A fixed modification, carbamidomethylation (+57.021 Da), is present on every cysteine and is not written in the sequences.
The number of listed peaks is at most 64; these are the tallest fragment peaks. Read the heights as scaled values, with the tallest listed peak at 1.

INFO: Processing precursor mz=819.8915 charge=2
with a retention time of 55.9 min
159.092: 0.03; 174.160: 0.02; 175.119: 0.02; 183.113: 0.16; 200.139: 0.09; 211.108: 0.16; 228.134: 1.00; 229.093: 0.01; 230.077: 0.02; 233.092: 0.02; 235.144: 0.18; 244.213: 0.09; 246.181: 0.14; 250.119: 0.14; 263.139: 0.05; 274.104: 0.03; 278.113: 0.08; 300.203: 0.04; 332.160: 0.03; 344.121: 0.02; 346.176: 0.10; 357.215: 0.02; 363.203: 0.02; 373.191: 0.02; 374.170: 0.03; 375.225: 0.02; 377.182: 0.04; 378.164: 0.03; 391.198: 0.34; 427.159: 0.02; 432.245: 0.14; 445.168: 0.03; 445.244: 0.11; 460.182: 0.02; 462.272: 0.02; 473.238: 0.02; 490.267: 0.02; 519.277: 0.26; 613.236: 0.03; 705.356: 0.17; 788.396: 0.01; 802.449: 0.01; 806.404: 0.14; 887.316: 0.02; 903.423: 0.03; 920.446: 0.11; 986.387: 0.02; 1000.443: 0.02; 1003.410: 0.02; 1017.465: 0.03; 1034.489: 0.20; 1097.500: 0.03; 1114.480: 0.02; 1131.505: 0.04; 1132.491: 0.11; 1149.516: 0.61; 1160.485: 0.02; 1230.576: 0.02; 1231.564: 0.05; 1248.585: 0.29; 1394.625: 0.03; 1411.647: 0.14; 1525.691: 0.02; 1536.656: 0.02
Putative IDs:
#1 LNYVDNNTWSGEVK, almost certain, 99%
Modified residues: none
Precursor mass error: -0.1 ppm
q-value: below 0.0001
Source protein: 4-alpha-glucanotransferase (EHI_148560, C4LT26)
Residues: 29-42
Precursor neutral mass: 1637.768 Da
Peak labels: 228.134: b2+, 1149.516: y10+, 391.198: b3+, 1248.585: y11+, 519.277: y5+, 1034.489: y9+, 235.144: int YV-CO, 705.356: y6+, 211.108: b2-NH3+, 1411.647: y12+, 432.245: y4+, 806.404: y7+, 246.181: y2+, 250.119: int NY-CO, 920.446: y8+, 1132.491: y10-NH3+, 200.139: a2+, 278.113: int NY, 1231.564: y11-NH3+, 263.139: int YV, 1131.505: y10-H2O+, 377.182: int NYV, 445.168: int DNNT, 378.164: int YVD, 1017.465: y9-NH3+, 374.170: b3-NH3+, 274.104: int SGE, 903.423: y8-NH3+, 159.092: Imm-W, 1394.625: y12-NH3+, 1230.576: y11-H2O+, 462.272: a4+, 363.203: a3+, 375.225: y3+, 373.191: b3-H2O+, 460.182: int WSGE, 357.215: y3-H2O+, 473.238: b4-NH3+, 230.077: int DN, 490.267: b4+, 1525.691: y13+, 344.121: int DNN, 229.093: int NN, 788.396: y7-H2O+

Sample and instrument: The material is from Entamoeba histolytica HM-1:IMSS. Conditions of this sample: strain: HM-1:IMSS; material: trophozoites; genotype: empty vector (pEhEx-HA mock); treatment: DSP crosslinking; medium: BIS medium; extract: anti-HA co-immunoprecipitation eluate. Proteolytic enzyme: trypsin. MS/MS acquired on Orbitrap Fusion Lumos.